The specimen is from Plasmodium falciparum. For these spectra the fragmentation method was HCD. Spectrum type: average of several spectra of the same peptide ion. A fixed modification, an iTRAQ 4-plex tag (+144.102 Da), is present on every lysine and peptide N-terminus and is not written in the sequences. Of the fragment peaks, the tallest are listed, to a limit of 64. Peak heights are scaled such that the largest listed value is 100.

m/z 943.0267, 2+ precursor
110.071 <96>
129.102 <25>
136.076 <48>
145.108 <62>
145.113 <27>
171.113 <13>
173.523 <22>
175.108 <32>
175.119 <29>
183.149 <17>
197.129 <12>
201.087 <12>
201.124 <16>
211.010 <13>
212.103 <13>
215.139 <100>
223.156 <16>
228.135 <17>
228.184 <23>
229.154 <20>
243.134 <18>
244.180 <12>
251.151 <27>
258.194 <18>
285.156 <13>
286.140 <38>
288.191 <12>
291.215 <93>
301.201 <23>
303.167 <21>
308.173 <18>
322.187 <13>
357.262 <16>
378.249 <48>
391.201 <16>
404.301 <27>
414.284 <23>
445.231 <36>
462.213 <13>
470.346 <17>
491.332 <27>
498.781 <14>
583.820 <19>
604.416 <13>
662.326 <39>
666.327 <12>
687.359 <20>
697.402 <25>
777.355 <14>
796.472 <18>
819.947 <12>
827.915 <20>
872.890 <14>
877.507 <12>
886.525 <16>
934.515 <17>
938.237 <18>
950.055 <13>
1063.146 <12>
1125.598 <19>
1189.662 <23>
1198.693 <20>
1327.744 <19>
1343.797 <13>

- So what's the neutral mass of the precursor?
  1884.039 Da [(m/z − 1.00728) × 2].

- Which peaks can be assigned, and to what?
  - 291.215: y1 +K
- 378.249: y2 +S
- 491.332: y3 +I
- 604.416: y4 +L
- 1198.693: y9
- 1327.744: y10 +E
- 308.173: b1 +Y
- 445.231: b2 +H
- 687.359: b4 +LE
- 934.515: parent-NH3^2
- 391.201: int(LNY)
- 110.071: imm(H)
- 136.076: imm(Y)
- 145.108: tag ion

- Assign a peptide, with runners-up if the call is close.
  YHLEGFLNYLISK
Posterior probability: 99%